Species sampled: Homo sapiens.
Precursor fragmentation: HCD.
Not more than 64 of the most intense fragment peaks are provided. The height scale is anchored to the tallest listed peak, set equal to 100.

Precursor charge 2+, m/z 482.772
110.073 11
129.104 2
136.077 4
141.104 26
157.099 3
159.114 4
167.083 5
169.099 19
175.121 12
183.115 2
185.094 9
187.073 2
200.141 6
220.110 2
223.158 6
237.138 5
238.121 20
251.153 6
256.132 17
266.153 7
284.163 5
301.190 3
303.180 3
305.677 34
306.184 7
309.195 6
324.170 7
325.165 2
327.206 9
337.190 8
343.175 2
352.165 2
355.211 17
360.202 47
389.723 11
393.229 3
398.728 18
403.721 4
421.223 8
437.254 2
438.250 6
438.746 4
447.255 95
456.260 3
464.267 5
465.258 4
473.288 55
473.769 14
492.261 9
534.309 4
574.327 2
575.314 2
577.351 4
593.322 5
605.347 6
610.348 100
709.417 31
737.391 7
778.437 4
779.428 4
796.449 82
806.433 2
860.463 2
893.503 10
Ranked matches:
- APSVHIGQR (99%)
Calculated mass: 963.5250 Da | Cleavages seen: 8 of 8 | Source protein: Astacin-like metalloendopeptidase (ASTL, Q6HA08) | Residues: 256-264 | Precursor neutral mass: 963.529 Da | Order taken from the database: none
Annotation:
y1	175.121
y2	303.180
y3	360.202
y4	473.288
y5	610.348
y5²⁺	305.677
y6	709.417
y6²⁺	355.211
y7	796.449
y7²⁺	398.728
y8	893.503
y8²⁺	447.255
b2	169.099
b3	256.132
b5	492.261
b6	605.347
y3-NH3	343.175
y4-NH3	456.260
y5-NH3	593.322
y7-H2O	778.437
y7-NH3	779.428
y7-H2O²⁺	389.723
y8-H2O²⁺	438.250
y8-NH3²⁺	438.746
b3-H2O	238.121
b4-H2O	337.190
a2	141.104
a5	464.267
a6	577.351
parent-H2O²⁺	473.769
PS-CO internal	157.099
PS-H2O internal	167.083
PS internal	185.094
HI-CO internal	223.158
VH internal	237.138
HI internal	251.153
PSV-H2O internal	266.153
PSV internal	284.163
SVH internal	324.170
PSVH internal	421.223
SVHI internal	437.254
PSVHI internal	534.309
H immonium	110.073